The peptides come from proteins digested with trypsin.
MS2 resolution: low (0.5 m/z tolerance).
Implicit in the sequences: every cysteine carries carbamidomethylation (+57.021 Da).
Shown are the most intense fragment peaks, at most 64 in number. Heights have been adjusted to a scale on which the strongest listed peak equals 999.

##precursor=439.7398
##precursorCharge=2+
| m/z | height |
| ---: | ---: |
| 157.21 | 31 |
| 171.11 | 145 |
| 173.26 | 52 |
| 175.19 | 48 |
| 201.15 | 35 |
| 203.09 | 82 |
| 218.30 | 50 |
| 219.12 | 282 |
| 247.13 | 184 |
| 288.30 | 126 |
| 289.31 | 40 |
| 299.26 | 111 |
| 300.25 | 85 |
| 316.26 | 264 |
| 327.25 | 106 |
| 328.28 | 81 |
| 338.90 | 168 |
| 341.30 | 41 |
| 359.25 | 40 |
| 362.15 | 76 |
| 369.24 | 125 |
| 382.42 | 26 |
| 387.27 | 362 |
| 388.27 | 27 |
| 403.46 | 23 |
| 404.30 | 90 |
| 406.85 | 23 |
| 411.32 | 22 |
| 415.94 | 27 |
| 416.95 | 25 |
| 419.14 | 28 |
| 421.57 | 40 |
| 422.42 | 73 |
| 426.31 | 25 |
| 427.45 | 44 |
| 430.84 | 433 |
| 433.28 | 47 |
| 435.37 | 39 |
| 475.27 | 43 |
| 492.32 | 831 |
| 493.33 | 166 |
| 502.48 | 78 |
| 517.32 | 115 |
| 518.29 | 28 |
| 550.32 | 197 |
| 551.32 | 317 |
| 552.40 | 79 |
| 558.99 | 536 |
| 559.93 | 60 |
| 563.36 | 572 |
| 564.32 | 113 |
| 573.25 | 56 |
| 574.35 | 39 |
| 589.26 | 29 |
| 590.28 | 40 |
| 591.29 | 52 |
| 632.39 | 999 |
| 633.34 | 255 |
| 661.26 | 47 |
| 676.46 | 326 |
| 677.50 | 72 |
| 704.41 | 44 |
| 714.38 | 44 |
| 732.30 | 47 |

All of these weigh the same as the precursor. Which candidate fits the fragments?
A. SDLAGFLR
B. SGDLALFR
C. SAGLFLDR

The answer is A, SDLAGFLR. Matching the b and y ions to the spectrum gives 13 for A, 3 for B and 5 for C.

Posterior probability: 99%
Fragment matches:
- 157.21: y1-H2O
- 203.09: b2
- 288.30: y2
- 316.26: b3
- 338.90: y6^2
- 359.25: a4
- 369.24: b4-H2O
- 387.27: b4
- 388.27: b4+i
- 426.31: b5-H2O
- 430.84: precursor-H2O^2
- 435.37: y3
- 475.27: y4-NH3
- 492.32: y4
- 493.33: y4+i
- 563.36: y5
- 564.32: y5+i
- 573.25: b6-H2O
- 591.29: b6
- 676.46: y6
- 677.50: y6+i
- 704.41: b7